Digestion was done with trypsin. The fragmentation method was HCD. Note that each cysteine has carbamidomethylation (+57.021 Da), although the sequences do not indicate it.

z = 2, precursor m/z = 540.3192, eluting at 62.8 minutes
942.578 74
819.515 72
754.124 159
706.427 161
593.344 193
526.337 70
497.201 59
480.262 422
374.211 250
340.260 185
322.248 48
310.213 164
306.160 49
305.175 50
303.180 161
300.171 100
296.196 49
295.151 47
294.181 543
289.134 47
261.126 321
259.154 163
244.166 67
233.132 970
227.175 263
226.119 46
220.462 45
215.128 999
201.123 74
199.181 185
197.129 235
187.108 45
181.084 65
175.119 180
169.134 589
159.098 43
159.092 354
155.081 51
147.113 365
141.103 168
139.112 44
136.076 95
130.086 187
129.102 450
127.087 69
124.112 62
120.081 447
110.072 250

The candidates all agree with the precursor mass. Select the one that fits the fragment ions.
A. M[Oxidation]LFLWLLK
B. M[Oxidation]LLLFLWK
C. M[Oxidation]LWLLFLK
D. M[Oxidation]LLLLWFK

D, which is M[Oxidation]LLLLWFK. Tally of matched b and y ions: 3 for A, 6 for B, 3 for C and 8 for D.

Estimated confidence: 99%
Peaks accounted for: 147.11 y1, 294.18 y2, 480.26 y3, 593.34 y4, 706.43 y5, 819.52 y6, 261.13 b2, 374.21 b3, 129.10 y1-H2O, 130.09 y1-NH3, 197.13 b2-CH4SO, 310.21 b3-CH4SO, 233.13 a2, 199.18 internal LL-CO, 227.18 internal LL, 300.17 internal LW, 340.26 internal LLL, 526.34 internal LLLW, 120.08 imm F, 159.09 imm W